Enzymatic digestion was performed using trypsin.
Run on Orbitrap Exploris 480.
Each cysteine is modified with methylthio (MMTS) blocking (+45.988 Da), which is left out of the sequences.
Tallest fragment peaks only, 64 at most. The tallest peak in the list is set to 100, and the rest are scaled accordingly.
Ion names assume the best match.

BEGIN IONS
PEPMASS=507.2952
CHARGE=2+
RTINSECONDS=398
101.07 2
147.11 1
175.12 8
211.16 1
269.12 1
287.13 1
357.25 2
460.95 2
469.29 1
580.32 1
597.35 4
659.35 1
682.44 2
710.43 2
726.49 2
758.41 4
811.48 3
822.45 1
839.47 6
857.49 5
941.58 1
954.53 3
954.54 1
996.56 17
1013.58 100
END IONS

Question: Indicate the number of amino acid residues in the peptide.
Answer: Its length is 8 residues.

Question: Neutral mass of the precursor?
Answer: Evaluating 2 × (m/z − 1.00728) gives 1012.576 Da.

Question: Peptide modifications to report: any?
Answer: No, there is none to report.

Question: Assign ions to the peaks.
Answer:
mz,ion
101.07,imm Q
175.12,y1
287.13,y2-NH3
469.29,b4
580.32,b5-NH3
597.35,b5
659.35,y5
682.44,a6
710.43,b6
758.41,y6
811.48,a7
822.45,b7-NH3
839.47,b7
857.49,y7
1013.58,parent

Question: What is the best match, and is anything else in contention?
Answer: RVVNQLER
Reliability: firm, 99%

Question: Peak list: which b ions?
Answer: b4, b5, b6 and b7.

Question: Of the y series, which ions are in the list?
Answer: y1, y5, y6 and y7.